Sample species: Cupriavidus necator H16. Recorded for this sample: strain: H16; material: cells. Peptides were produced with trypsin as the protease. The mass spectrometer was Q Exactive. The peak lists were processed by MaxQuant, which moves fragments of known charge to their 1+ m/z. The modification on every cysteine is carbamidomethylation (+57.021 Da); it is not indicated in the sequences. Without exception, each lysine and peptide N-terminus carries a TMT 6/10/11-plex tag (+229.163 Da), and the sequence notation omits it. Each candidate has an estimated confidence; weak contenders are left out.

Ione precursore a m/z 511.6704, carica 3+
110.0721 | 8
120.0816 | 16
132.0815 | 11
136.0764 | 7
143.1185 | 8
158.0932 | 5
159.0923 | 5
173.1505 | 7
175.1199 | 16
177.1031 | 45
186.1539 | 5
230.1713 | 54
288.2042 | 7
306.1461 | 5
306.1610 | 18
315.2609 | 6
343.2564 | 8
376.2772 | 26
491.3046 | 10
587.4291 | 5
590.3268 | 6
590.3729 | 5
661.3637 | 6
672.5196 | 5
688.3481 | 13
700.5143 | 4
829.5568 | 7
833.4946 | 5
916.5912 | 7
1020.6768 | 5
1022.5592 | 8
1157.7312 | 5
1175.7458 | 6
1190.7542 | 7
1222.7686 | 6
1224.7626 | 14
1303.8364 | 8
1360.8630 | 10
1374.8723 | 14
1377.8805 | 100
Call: KIAEGLSK
Certainty: 0.65
Other candidates: IKESLQK, 0.15
The evidence is split between these peptides.
Identified fragments, assuming the first:
376.2772: y1
833.4946: y6
587.4291: b1
700.5143: b2
1157.7312: b7
672.5196: a2
230.1713: cleaved tag